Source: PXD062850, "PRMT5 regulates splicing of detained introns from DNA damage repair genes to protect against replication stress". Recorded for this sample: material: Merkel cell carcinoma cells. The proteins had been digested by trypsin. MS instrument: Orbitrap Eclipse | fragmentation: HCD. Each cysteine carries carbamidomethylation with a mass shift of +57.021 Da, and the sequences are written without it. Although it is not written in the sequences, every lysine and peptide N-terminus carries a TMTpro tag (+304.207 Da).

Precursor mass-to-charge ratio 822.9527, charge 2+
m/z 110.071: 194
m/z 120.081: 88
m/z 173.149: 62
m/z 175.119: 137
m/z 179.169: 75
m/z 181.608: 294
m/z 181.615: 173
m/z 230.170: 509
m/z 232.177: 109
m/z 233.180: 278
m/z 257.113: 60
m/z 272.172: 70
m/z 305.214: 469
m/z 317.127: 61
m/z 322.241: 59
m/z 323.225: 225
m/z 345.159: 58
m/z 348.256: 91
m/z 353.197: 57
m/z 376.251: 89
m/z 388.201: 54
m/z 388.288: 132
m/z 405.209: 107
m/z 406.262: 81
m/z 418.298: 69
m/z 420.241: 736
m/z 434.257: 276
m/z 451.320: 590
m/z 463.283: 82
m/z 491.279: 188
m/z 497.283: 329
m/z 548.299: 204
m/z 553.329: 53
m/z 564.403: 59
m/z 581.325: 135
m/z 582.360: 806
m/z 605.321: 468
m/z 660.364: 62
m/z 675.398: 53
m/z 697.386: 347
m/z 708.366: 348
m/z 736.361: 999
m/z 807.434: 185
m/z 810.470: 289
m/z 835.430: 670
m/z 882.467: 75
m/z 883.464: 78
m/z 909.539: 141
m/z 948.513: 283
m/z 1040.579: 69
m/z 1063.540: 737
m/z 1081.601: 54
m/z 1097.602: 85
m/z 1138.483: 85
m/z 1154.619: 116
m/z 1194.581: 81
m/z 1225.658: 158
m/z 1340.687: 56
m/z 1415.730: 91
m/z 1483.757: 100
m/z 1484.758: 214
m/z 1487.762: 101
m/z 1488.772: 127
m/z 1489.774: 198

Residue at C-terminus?
K, lysine.

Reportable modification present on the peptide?
Nope.

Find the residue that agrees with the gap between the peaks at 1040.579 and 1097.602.
The spacing of 57.023 matches glycine (G), whose residue mass is 57.021.

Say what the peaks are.
451.320 (y1); 582.360 (y2); 697.386 (y3); 810.470 (y4); 909.539 (y5); 1040.579 (y6); 1097.602 (y7); 1154.619 (y8); 1225.658 (y9); 420.241 (b1); 491.279 (b2); 548.299 (b3); 605.321 (b4); 736.361 (b5); 835.430 (b6); 948.513 (b7); 1063.540 (b8); 1194.581 (b9); 463.283 (a2); 708.366 (a5); 807.434 (a6); 317.127 (AGGM internal); 345.159 (GGMV internal); 305.214 (intact tag)

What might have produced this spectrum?
DAGGMVIDMK, very high

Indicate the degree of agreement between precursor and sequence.
Theory gives m/z 822.9509; the error is then +2.2 ppm.

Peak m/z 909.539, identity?
The peak at m/z 909.539 comes from y5, that is, the last 5 residues (VIDMK), charge 1+.